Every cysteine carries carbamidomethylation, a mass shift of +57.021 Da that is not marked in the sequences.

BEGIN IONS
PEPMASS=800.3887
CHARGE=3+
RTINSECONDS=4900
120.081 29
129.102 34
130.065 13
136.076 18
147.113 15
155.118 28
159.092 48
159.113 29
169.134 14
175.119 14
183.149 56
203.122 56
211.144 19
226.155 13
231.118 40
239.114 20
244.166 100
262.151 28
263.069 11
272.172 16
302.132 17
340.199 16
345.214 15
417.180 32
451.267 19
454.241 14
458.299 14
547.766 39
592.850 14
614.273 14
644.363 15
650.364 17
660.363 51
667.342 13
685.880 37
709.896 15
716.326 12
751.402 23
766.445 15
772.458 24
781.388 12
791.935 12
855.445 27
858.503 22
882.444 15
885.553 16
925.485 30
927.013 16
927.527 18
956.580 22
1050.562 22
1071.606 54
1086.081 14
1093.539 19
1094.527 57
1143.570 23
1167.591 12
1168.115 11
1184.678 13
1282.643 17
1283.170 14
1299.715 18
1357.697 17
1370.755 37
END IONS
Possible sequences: {"SVDMIILLTDGM(+15.99)PN(+0.98)SGESHLPR": "long shot", "SVDM(+15.99)IILLTDGMPN(+0.98)SGESHLPR": "long shot"}
Measured neutral mass: 2398.144 Da
Matched peaks (top candidate): a2 159.113 | y1 175.119 | y2 272.172 | b3 302.132 | y10++ 547.766 | y8 882.444 | y10 1094.527

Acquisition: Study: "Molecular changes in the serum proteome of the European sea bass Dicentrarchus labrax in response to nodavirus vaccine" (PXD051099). Derived from Dicentrarchus labrax. Proteins were subjected to digestion with trypsin. MS used: Orbitrap Exploris 480.